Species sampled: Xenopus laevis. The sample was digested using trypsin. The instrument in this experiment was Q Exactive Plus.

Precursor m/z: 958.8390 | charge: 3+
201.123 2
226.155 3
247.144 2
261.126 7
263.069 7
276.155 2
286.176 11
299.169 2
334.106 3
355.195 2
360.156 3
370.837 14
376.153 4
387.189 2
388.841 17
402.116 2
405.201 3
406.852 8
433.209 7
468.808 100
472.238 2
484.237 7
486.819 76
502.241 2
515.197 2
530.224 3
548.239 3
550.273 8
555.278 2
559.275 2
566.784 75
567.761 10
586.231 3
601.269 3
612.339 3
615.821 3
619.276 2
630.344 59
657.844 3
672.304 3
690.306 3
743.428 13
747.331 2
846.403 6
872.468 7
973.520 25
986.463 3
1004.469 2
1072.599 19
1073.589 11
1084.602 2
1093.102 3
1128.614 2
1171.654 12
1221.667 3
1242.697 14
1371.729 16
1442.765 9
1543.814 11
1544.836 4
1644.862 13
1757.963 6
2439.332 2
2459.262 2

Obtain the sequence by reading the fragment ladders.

Converting the precursor at m/z 958.8390 (3+) to neutral mass gives 2873.495 Da.

Stepping through the y ions from the C-terminus, beginning from water plus a proton (19.018):
y2 276.155: +257.137 = perhaps E + K, or R + T (order unknown)
y3 405.201: +129.046 = E
y5 630.344: +225.143 = perhaps K + P (order unknown)
y6 743.428: +113.084 = L/I
y7 872.468: +129.040 = E
y8 973.520: +101.052 = T
y9 1072.599: +99.079 = V
y10 1171.654: +99.055 = V
y11 1242.697: +71.043 = A
y12 1371.729: +129.032 = E
y13 1442.765: +71.036 = A
y14 1543.814: +101.049 = T
y15 1644.862: +101.048 = T
y16 1757.963: +113.101 = L/I
From the end of the y ladder to the whole peptide (MH+): 1116.54 = an open gap

Beginning at a proton (1.007), read the b ions from the N-terminus:
b 286.176: +285.169 = an open gap
b 433.209: +147.033 = M(+15.99)
b 548.239: +115.030 = D
b 619.276: +71.037 = A
b 690.306: +71.030 = A
b 747.331: +57.025 = G
b 846.403: +99.072 = V
b 1004.469: +158.066 = perhaps A + S, or G + T (order unknown)

From b 1004.469, y 1757.963 and the neutral mass: 113.08 = L/I

Together the steps give [285.169 Da]M(ox)DAAGV[158.066 Da]LLTTAEAVVTEL[225.143 Da]E[257.137 Da], with each open stretch written as its mass. Mass does not tell L from I, so L stands for either.

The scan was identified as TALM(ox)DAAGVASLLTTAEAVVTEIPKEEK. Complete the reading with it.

TAL weighs 285.169, for the gap of 285.169.
AS weighs 158.069, for the gap of 158.066.
PK weighs 225.148, for the gap of 225.143.
EK weighs 257.138, for the gap of 257.137.
The peptide's calculated mass is 2873.494 Da.

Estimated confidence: firm, 99%
Matched peaks:
* 276.16 = y2
* 405.20 = y3
* 630.34 = y5
* 743.43 = y6
* 872.47 = y7
* 973.52 = y8
* 1072.60 = y9
* 1171.65 = y10
* 1242.70 = y11
* 1371.73 = y12
* 1442.77 = y13
* 1543.81 = y14
* 1644.86 = y15
* 1757.96 = y16
* 1093.10 = y21++
* 1128.61 = y22++
* 1221.67 = y24++
* 286.18 = b3
* 433.21 = b4
* 548.24 = b5
* 619.28 = b6
* 690.31 = b7
* 747.33 = b8
* 846.40 = b9
* 1004.47 = b11
* 387.19 = y3-H2O
* 612.34 = y5-H2O
* 1084.60 = y21-NH3++
* 484.24 = b5-CH4SO
* 530.22 = b5-H2O
* 555.28 = b6-CH4SO
* 601.27 = b6-H2O
* 672.30 = b7-H2O
* 986.46 = b11-H2O
* 201.12 = internal-SL
* 226.16 = internal-PK
* 261.13 = internal-LM(ox)
* 263.07 = internal-M(ox)D
* 299.17 = internal-AAGV
* 334.11 = internal-M(ox)DA
* 355.20 = internal-PKE
* 376.15 = internal-LM(ox)D